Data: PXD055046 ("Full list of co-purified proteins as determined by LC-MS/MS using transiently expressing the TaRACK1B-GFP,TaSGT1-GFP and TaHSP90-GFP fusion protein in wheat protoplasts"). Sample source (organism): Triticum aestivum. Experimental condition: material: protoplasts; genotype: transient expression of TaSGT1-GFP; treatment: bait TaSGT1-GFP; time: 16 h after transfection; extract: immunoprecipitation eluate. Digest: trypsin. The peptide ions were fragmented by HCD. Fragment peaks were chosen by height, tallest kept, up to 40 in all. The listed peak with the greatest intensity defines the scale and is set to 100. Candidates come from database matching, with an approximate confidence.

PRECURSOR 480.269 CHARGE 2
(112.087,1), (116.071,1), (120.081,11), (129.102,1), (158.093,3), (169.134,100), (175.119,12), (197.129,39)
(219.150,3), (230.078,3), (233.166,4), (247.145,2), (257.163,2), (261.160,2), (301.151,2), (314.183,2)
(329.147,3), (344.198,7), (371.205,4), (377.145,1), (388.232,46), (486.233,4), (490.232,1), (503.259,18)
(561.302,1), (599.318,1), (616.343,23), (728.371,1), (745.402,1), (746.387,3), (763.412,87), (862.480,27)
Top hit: PVFLDGGVR, 0.99
Modified residues: none | Formula: C44H70N12O12 | Calculated monoisotopic mass: 958.5236 Da | Explained intensity: 98% | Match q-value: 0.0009 | Observed mass: 958.523 Da | Order taken from the database: G6-V8
Peaks accounted for: 112.09 = R-NH3 immonium | 120.08 = F immonium | 158.09 = y1-NH3 | 169.13 = a2 | 175.12 = y1 | 197.13 = b2 | 219.15 = internal VF-CO | 230.08 = internal DGG | 233.17 = internal FL-CO | 247.15 = internal VF | 257.16 = y2-NH3 | 261.16 = internal FL | 314.18 = y3-NH3 | 329.15 = internal DGGV | 344.20 = b3 | 371.21 = y4-NH3 | 388.23 = y4 | 486.23 = y5-NH3 | 503.26 = y5 | 599.32 = y6-NH3 | 616.34 = y6 | 745.40 = y7-H2O | 746.39 = y7-NH3 | 763.41 = y7 | 862.48 = y8